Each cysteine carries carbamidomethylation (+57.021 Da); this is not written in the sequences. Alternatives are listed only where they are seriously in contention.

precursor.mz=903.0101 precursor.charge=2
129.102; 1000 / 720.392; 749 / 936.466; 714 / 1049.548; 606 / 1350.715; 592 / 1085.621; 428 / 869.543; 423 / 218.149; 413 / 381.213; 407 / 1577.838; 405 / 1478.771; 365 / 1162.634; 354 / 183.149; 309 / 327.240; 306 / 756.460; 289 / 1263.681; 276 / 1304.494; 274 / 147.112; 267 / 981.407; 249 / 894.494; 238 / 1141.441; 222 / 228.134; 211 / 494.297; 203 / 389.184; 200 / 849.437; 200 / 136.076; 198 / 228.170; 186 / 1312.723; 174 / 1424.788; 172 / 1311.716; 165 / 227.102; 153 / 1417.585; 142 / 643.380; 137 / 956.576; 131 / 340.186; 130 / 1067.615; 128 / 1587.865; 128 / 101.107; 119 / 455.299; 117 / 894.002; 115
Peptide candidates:
1. KVVQSTLLSEPELYAK - confident, 99%
Modifications: none
Elemental formula: C82H137N19O26
Monoisotopic mass: 1803.9982 Da
Intensity explained: 88%
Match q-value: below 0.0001
Precursor neutral mass: 1804.006 Da
Order taken from the database: K1-V2, P11-E12
Peak assignments: y1 (147.112), y2 (218.149), y3 (381.213), y4 (494.297), y6 (720.392), y7 (849.437), y8 (936.466), y9 (1049.548), y10 (1162.634), y11 (1263.681), y12 (1350.715), y13 (1478.771), y14 (1577.838), b2 (228.170), b3 (327.240), b4 (455.299), b6 (643.380), b7 (756.460), b8 (869.543), b9 (956.576), b10 (1085.621), b12 (1311.716), b13 (1424.788), b14 (1587.865), y1-18 (129.102), b10-18 (1067.615), a1 (101.107), p-18(2+) (894.002), p-17(2+) (894.494), internal EP (227.102), internal VQ (228.134), internal PEL (340.186), immonium Y (136.076), b12 M+1 (1312.723)

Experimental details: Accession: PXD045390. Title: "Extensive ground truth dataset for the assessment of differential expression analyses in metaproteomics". Digest: trypsin. Which instrument and fragmentation? Orbitrap Exploris 480 and HCD.